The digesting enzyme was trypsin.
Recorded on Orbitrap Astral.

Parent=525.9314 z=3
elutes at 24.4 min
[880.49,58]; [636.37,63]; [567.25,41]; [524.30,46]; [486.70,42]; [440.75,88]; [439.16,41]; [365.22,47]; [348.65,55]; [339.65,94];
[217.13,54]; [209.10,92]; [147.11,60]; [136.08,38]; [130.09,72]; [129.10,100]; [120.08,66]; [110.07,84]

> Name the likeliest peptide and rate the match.
HADDKEPFSALAFK, 99%

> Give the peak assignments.
y1: 147.11
y3: 365.22
y6: 636.37
y8: 880.49
y8²⁺: 440.75
b2: 209.10
b4: 439.16
b5: 567.25
b6²⁺: 348.65
y1-H2O: 129.10
y1-NH3: 130.09
b6-H2O²⁺: 339.65
H immonium: 110.07
F immonium: 120.08

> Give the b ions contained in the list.
b2, b4, b5 and b6.

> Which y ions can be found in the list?
y1, y3, y6 and y8.